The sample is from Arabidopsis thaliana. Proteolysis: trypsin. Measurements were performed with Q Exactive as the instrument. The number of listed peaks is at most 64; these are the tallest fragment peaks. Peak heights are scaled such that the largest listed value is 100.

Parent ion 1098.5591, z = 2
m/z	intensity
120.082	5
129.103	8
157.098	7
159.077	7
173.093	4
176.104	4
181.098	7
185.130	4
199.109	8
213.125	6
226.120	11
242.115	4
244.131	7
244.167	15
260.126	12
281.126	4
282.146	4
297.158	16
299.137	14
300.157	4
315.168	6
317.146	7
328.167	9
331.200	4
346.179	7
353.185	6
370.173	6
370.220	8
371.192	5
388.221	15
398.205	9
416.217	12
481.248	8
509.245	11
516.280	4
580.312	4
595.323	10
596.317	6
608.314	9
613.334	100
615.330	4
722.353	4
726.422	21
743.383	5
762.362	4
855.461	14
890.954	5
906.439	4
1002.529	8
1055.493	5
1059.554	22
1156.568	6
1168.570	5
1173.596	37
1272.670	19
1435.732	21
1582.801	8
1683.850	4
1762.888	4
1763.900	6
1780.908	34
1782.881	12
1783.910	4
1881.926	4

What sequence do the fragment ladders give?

From precursor m/z 1098.5591 and charge 2+, the neutral mass comes to 2195.104 Da.

y series, read from the C-terminus, starting from water plus a proton (19.018):
y2 244.167: +225.149 = a gap (could be K + P, in either order)
y3 331.200: +87.033 = S
y4 388.221: +57.021 = G
y? 516.280: +128.059 = a gap (could be Q, or A + G, in either order)
y? 613.334: +97.054 = P
y? 726.422: +113.088 = L/I
y? 855.461: +129.039 = E
y? 1002.529: +147.068 = F
y? 1059.554: +57.025 = G
y? 1173.596: +114.042 = N
y? 1272.670: +99.074 = V
y? 1435.732: +163.062 = Y
y? 1582.801: +147.069 = F
y? 1683.850: +101.049 = T
y? 1780.908: +97.058 = P
Step from the final y ion to the whole peptide (MH+): 415.20 = an unread stretch

Starting from a proton (1.007), the b series reads from the N-terminus:
b? 157.098: +156.091 = a gap (could be R, or G + V, in either order)
b? 244.131: +87.033 = S
b? 315.168: +71.037 = A
b? 416.217: +101.049 = T

These steps get as far as <156.091>SATPTFYVNGFELP<128.059>GS<225.149>, leaving the gaps open. Mass does not tell L from I, so L stands for either.

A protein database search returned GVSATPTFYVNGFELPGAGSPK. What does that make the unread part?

- GV: calculated 156.090, observed 156.091
- GA: calculated 128.059, observed 128.059
- PK: calculated 225.148, observed 225.149
Calculated mass 2195.090 Da; observed 2195.104 Da.

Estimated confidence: near certain
Fragment annotation: immonium F 120.082, a2 129.103, b2 157.098, int(SA) 159.077, int(AT) 173.093, int(TP-H2O) 181.098, int(TP) 199.109, b3-H2O 226.120, int(GSP) 242.115, b3 244.131, y2 244.167, int(SAT) 260.126, int(TPT-H2O) 282.146, b4-H2O 297.158, int(TPT) 300.157, b4 315.168, int(PTF-H2O) 328.167, y3 331.200, int(PTF) 346.179, int(PGAGS) 370.173, y4-NH3 371.192, y4 388.221, b5-H2O 398.205, b5 416.217, int(PTFY) 509.245, y6 516.280, y7-H2O 595.323, int(PTFYV) 608.314, y7 613.334, int(PTFYVN) 722.353, y8 726.422, b8-H2O 743.383, y9 855.461, y17++ 890.954, b9-H2O 906.439, y10 1002.529, y11 1059.554, y12-NH3 1156.568, y12 1173.596, y13 1272.670, y14 1435.732, y15 1582.801, y16 1683.850, y17-H2O 1762.888, y17-H2O iso1 1763.900, y17 1780.908